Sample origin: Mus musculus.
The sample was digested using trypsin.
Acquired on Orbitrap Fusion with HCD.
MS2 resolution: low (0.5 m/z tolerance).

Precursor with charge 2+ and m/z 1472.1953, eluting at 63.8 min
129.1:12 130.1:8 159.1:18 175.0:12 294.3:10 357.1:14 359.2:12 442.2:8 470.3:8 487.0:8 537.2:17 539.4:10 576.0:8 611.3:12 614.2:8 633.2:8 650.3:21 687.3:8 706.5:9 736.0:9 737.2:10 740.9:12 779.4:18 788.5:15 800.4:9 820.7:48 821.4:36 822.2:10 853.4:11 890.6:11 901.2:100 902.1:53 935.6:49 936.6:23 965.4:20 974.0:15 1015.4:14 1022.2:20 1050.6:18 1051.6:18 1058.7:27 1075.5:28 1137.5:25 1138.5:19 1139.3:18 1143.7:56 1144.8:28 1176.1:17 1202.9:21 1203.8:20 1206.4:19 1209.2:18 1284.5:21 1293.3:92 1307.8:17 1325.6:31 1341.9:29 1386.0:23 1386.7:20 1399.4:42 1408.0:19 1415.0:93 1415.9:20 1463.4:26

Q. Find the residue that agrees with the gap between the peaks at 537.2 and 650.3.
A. The gap comes to 113.1. The residue that fits is leucine or isoleucine (L/I), residue mass 113.1.

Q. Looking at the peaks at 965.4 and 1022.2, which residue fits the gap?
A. The two peaks differ by 56.8; this matches glycine (G), residue mass 57.0.

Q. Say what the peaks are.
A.
294.3 → y2 +FK
537.2 → y4 +NE
650.3 → y5 +L
935.6 → y7 +WV
1050.6 → y8 +D
1206.4 → y9 +R
1058.7 → y17 2+
1143.7 → y19 2+ +GI
1209.2 → y20 2+ +M
1293.3 → y22 2+ +PA
1415.0 → y24 2+ +GW
359.2 → b3 +DGW
965.4 → b9
1022.2 → b10 +G
1137.5 → b11 +D
740.9 → b14 2+ +KSQ
1325.6 → b23 2+
1399.4 → b24 2+ +F
129.1 → y1-H2O
687.3 → a7
800.4 → a8
633.2 → y5-NH3 or b12 2+
159.1 → imm. W
936.6 → y7 iso1
1138.5 → b11 iso1

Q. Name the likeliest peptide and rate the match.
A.
  DGWPAMGIHGDKSQQERDWVLNEFK, very strong, 99%